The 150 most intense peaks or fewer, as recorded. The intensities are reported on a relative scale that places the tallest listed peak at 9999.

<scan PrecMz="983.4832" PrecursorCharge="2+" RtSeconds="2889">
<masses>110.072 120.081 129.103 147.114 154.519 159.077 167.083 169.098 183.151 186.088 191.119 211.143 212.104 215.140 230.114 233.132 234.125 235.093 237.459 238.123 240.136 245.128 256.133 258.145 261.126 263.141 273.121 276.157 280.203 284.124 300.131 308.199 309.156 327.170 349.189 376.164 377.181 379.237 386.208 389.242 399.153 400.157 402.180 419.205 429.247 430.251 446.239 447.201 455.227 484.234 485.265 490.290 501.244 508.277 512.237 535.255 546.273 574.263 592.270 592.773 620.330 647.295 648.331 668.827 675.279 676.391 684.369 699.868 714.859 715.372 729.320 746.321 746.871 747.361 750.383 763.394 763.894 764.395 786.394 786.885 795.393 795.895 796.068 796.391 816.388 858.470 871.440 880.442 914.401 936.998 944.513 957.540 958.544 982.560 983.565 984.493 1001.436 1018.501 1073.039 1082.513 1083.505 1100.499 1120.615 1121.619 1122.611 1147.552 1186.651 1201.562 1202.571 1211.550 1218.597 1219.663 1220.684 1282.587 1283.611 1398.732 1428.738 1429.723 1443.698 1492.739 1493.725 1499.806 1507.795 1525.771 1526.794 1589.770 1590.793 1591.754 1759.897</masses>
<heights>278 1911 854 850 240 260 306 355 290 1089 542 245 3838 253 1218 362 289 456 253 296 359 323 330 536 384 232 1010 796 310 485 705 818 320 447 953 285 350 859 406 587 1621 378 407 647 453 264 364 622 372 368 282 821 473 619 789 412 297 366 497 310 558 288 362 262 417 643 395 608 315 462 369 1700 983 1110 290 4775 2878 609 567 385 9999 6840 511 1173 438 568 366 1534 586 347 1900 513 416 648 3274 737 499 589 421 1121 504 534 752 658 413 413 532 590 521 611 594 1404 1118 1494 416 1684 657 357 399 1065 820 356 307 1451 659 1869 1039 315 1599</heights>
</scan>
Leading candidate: ASAFPPIAEGSM[Oxidation]DSVTIEK
Assignment confidence: 99%
Other candidates: none close
Mods: oxidation on M12
Molecular formula: C85H136N20O31S
Calculated monoisotopic mass: 1964.9401 Da
Precursor error: +6.0 ppm
Cleavages seen: 12 of 18
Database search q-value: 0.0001
Source protein: Probable electron transfer flavoprotein subunit alpha, mitochondrial (AIM45, Q12480)
Location: 177-195
Stretches of unproven order: A1-S2, P6-I7, G10-D13, S14-V15
Identified fragments: 120.08 (immonium F), 129.10 (y1-18), 147.11 (y1), 159.08 (b2), 212.10 (b3-18), 230.11 (b3), 258.15 (y2-18), 276.16 (y2), 308.20 (PPI internal), 349.19 (a4), 377.18 (b4), 379.24 (PPIA internal), 389.24 (y3), 490.29 (y4), 508.28 (PPIAE internal), 676.39 (y6), 684.37 (b7), 746.87 (y14^2), 763.39 (y15-64^2), 763.89 (y15-64^2 13C), 764.40 (y15-64^2 13C2), 786.39 (y15-18^2), 786.89 (y15-17^2), 795.39 (y15^2), 795.90 (y15^2 13C), 796.39 (y15^2 13C2), 1082.51 (y10), 1147.55 (y11-64), 1211.55 (y11), 1218.60 (y12-64), 1282.59 (y12), 1428.74 (y14-64), 1492.74 (y14), 1589.77 (y15)

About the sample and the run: Organism of origin: Saccharomyces cerevisiae. Sample details: material: mitochondria; genotype: fmp40 deletion; method: Orbitrap Exploris 480, DDA positive mode. Proteins were digested with trypsin. Fragmentation mode: HCD.